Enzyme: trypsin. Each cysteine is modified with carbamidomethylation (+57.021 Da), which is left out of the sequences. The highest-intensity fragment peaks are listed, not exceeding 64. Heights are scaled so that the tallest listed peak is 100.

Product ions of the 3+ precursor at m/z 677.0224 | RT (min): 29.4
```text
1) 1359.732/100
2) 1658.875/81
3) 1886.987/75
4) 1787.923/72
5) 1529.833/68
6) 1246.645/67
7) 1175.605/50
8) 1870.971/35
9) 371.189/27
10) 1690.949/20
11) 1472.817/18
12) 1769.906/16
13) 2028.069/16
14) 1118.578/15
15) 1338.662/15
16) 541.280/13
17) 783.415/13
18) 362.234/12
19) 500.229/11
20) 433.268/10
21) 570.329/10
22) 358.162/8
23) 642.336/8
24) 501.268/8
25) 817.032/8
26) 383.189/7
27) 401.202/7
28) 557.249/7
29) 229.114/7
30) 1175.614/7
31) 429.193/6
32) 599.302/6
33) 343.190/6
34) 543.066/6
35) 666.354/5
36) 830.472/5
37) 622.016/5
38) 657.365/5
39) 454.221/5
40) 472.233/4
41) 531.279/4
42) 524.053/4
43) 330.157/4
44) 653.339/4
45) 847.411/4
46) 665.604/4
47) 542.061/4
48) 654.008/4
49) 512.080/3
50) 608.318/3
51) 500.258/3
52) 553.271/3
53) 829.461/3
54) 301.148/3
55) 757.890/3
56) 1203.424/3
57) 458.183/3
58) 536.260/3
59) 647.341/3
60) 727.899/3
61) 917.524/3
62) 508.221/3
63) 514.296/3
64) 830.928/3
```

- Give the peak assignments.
  362.234 y3 +SKK; 433.268 y4 +A; 570.329 y5 +H; 917.524 y8 +AYI; 531.279 y10++ +GS; 1118.578 y11 +G; 1175.614 y12 +G; 1246.645 y13 +A; 1359.732 y14 +I; 1472.817 y15 +I; 1529.833 y16 +G; 1658.875 y17 +E; 1787.923 y18 +E; 1886.987 y19 +V; 371.189 b4; 500.229 b5 +E; 557.249 b6 +G; 783.415 b8 +II; 829.461 y7-NH3; 727.899 y15-H2O++; 1769.906 y18-H2O; 429.193 internal AVEE

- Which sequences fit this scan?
  AAVEEGIIAGGGSAYIHASKK
Conf.: 99%